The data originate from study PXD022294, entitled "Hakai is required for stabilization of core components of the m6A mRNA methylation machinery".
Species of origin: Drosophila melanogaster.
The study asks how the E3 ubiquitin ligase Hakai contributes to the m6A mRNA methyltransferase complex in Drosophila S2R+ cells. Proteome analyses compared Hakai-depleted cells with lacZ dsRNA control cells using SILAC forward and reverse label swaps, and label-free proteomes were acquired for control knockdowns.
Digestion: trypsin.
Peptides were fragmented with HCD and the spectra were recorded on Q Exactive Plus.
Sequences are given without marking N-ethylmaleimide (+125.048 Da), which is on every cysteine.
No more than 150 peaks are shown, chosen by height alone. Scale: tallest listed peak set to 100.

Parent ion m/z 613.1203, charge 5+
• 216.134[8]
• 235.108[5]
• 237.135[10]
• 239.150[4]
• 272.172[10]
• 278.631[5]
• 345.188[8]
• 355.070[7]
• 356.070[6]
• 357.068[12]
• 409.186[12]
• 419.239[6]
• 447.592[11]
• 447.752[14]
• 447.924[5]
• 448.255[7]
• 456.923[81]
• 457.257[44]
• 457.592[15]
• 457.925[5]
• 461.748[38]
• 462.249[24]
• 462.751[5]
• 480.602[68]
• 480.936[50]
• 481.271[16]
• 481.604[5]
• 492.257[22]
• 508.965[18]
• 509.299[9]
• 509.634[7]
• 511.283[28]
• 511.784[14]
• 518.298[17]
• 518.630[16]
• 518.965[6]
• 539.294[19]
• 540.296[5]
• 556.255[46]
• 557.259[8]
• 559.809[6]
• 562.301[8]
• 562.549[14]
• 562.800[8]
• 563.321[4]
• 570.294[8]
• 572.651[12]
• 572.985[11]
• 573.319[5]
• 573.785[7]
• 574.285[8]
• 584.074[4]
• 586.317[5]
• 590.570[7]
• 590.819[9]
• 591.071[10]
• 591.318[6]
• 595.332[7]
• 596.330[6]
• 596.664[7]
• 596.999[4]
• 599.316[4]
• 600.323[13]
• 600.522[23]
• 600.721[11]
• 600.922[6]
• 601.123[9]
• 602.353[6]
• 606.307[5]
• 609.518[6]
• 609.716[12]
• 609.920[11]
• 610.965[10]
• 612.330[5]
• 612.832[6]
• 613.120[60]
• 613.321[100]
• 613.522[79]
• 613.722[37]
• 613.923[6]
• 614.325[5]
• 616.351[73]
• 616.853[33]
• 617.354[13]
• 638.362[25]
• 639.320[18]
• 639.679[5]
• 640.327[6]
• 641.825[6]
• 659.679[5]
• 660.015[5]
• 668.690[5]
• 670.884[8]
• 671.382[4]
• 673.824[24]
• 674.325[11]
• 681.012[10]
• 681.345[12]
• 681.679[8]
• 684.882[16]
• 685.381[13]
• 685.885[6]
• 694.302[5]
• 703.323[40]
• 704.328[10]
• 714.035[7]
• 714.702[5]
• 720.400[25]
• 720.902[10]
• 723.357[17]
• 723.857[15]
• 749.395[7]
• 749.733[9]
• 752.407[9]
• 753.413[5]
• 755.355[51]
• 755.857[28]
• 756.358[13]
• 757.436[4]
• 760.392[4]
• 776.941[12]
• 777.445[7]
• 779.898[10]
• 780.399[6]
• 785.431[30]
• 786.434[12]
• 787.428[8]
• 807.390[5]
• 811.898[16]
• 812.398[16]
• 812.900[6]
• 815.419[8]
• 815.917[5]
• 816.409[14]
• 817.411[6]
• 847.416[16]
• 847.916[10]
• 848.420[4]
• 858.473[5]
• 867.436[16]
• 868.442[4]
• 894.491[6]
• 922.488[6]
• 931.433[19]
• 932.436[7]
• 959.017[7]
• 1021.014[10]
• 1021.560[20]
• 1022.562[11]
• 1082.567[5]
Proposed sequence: VRPGEVFHVPLHAIYAESKDLFFSM[Oxidation]R
Conf.: firm
Could also be: -
Mods: oxidation on M25 | Formula: C142H213N37O37S | Backbone bonds with an ion: 17 of 25 | Precursor neutral mass: 3060.565 Da | Order not fixed by the main ion series: V1-E5, A16-E17, S18-K19, S24-R26
Peak labels:
p^5 M+1: 613.321
b_12+++: 456.923
p^5 M+2: 613.522
b_11++: 616.351
b_13+++: 480.602
p^5: 613.120
y_12++: 755.355
b_13+++ M+1: 480.936
y_4+: 556.255
b_12+++ M+1: 457.257
y_5+: 703.323
b_8++: 461.748
p^5 M+3: 613.722
b_11++ M+1: 616.853
b_7+: 785.431
b_9++: 511.283
y_12++ M+1: 755.857
b_13++: 720.400
b_6+: 638.362
b_8++ M+1: 462.249
y_11++: 673.824
p-CH4SO^5 M+1: 600.522
y_4-CH4SO+: 492.257
b_9+: 1021.560
b_5+: 539.294
y_7+: 931.433
y_12-CH4SO++: 723.357
b_14+++: 518.298
y_13++: 811.898
b_14+++ M+1: 518.630
b_12++: 684.882
y_7-CH4SO+: 867.436
b_13+++ M+2: 481.271
y_14++: 847.416
y_13++ M+1: 812.398
y_12-CH4SO++ M+1: 723.857
b_12+++ M+2: 457.592
b_9++ M+1: 511.784
y_6+: 816.409
b_12++ M+1: 685.381
y_12++ M+2: 756.358
p-CH4SO^5: 600.323
b_11++ M+2: 617.354
b_7+ M+1: 786.434
b_14++: 776.941
p-NH3^5: 609.716
y_3+: 409.186
b_15+++: 572.651
y_17+++ M+1: 681.345
y_11++ M+1: 674.325
p-NH3^5 M+1: 609.920
b_9+ M+1: 1022.562
p-CH4SO^5 M+2: 600.721
b_15+++ M+1: 572.985
b_13++ M+1: 720.902
y_15+++: 610.965
y_17++: 1021.014
y_14++ M+1: 847.916
int HV: 237.135
y_13-CH4SO++: 779.898
y_17+++: 681.012
y_5+ M+1: 704.328
y_6-CH4SO+: 752.407
b_20+++ M+1: 749.733
y_4+ M+1: 557.259
y_3-CH4SO+: 345.188
y_14-CH4SO++: 815.419
y_17+++ M+2: 681.679
y_9++ M+1: 574.285
int SK: 216.134
y_9++: 573.785
y_18+++: 714.035
y_7+ M+1: 932.436
b_20+++: 749.395
b_14++ M+1: 777.445
b_10++: 559.809
b_8+: 922.488
b_14+++ M+2: 518.965
p-H2O^5: 609.518
p-CH4SO^5 M+3: 600.922
y_11-CH4SO++: 641.825
b_12++ M+2: 685.885
y_13-CH4SO++ M+1: 780.399
a_8+: 894.491
y_6+ M+1: 817.411
int PLHA: 419.239
y_13++ M+2: 812.900
y_14-CH4SO++ M+1: 815.917
b_8++ M+2: 462.751
y_9-CH4SO+: 1082.567
int YA: 235.108
b_15+++ M+2: 573.319
b_15++: 858.473
b_12+++ M+3: 457.925
b_13+++ M+3: 481.604
y_6-CH4SO+ M+1: 753.413
b_5+ M+1: 540.296
y_4++: 278.631
y_7-CH4SO+ M+1: 868.442
b_2-NH3+: 239.150
y_14++ M+2: 848.420
a_7+: 757.436